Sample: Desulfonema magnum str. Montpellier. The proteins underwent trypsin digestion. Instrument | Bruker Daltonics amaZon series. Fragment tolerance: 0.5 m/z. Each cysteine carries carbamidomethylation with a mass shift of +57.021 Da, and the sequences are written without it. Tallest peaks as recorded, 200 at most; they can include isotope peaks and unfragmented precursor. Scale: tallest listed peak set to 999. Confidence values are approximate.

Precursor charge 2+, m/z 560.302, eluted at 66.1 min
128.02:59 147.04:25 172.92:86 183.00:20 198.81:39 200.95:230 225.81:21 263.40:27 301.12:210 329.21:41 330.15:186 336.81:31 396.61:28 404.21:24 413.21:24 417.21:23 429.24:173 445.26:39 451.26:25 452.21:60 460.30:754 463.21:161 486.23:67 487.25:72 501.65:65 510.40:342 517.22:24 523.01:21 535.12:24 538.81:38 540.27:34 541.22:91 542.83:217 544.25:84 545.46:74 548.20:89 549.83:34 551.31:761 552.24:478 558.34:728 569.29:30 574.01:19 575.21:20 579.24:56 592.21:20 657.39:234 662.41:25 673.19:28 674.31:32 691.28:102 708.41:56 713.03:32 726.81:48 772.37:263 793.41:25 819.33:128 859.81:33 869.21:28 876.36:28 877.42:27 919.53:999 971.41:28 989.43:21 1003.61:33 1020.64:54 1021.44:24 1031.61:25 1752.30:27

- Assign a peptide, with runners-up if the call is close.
  VTFDVEQGPK
P(correct): 0.99
Not ruled out: none

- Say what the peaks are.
  147.04 is y1 | 172.92 is a2 | 183.00 is b2-H2O | 200.95 is b2 | 301.12 is y3 | 329.21 is y6(2+) | 330.15 is b3-H2O | 429.24 is y4 | 445.26 is b4-H2O | 451.26 is y8-H2O(2+) | 460.30 is y8(2+) | 463.21 is b4 | 510.40 is y9(2+) | 540.27 is y5-H2O | 541.22 is y5-NH3 | 544.25 is b5-H2O | 551.31 is p-H2O(2+) | 657.39 is y6 | 674.31 is b6-NH3 | 691.28 is b6 | 772.37 is y7 | 819.33 is b7 | 876.36 is b8 | 919.53 is y8